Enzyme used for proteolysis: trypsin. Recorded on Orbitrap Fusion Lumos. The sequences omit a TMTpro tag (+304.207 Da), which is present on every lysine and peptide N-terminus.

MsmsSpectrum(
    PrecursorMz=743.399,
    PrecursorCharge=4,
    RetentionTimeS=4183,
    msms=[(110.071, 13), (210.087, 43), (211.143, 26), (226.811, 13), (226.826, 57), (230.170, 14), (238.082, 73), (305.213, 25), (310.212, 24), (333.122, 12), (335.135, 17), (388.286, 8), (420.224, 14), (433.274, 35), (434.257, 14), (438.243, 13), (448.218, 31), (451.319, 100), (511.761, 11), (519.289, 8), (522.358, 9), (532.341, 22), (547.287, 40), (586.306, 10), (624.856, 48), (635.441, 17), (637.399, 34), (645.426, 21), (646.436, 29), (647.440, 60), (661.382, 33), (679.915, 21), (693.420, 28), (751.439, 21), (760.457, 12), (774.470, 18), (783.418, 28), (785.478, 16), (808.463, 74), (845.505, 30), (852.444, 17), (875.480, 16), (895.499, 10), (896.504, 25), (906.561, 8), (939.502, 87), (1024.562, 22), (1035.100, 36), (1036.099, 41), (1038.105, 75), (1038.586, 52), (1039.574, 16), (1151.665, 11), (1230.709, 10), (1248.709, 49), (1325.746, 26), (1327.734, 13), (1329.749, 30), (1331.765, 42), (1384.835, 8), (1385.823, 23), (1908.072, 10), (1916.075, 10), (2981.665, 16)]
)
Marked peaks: 305.213 [whole tag]; 433.274 [b_1]; 451.319 [y_1]; 532.341 [b_2]; 645.426 [b_3]; 679.915 [y_6^2]; 760.457 [b_4]; 875.480 [b_5]
Rank 1: QVIDDM[Oxidation]ATDATMFDVNKK
Probability correct: 90%
PTMs: oxidation on M6 | Elemental formula: C110[13C]21H215N25[15N]6O41S2 | Theoretical neutral mass: 2969.5660 Da | Intensity explained: 14% | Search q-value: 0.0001
Likely also present: QIDLAPEEFKK (3+, m/z 744.11): 661.382 [b_3]; 774.470 [b_4]; 845.505 [b_5]; 1385.823 [y_6]